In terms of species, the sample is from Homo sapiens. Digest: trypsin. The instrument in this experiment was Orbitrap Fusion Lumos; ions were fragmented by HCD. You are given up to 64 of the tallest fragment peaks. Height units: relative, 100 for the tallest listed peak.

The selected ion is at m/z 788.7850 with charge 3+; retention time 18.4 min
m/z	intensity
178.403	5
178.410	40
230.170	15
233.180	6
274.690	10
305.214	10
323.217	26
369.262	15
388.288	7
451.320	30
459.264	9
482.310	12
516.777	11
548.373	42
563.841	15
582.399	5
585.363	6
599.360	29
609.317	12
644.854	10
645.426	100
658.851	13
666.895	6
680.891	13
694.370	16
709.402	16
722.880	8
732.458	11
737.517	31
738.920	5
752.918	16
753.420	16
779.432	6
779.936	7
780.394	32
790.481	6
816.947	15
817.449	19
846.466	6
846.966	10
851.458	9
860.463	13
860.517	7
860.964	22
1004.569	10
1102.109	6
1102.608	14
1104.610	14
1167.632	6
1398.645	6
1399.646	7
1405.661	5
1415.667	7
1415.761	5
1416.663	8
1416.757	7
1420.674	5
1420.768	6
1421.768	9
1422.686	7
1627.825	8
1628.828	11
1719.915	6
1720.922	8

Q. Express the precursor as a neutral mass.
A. First m/z − 1.00728, then × 3: 2363.333 Da.

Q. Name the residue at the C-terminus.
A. Lysine, i.e. K.

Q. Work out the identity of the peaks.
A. y2++ at 274.690 | whole tag at 305.214 | y3++ at 323.217 | b1++ at 369.262 | y1+ at 451.320 | b3++ at 482.310 | y2+ at 548.373 | b4++ at 563.841 | b5++ at 599.360 | y3+ at 645.426 | b6++ at 680.891 | b7++ at 709.402 | y4+ at 732.458 | b1+ at 737.517 | b8++ at 752.918 | b8++ 13C at 753.420 | b9-H2O++ at 779.432 | b9-H2O++ 13C at 779.936 | b10++ at 816.947 | b10++ 13C at 817.449 | b11-H2O++ at 851.458 | b11++ at 860.463 | y6+ at 860.517 | b11++ 13C at 860.964 | y8+ at 1004.569 | y9+ at 1167.632 | y13+ at 1627.825 | y13+ 13C at 1628.828 | b11+ at 1719.915 | b11+ 13C at 1720.922

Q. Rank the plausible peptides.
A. (+304.21)-K(+304.21)PEYAYGSAGSPPK(+304.21)
Estimated confidence: firm, 99%

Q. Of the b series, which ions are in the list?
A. b1, b3, b4, b5, b6, b7, b8, b10 and b11.

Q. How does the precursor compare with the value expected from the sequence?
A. Theory gives m/z 788.7842; the error is then +1.1 ppm.

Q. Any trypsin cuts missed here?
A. There are none.

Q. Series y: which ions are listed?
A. y1, y2, y3, y4, y6, y8, y9 and y13.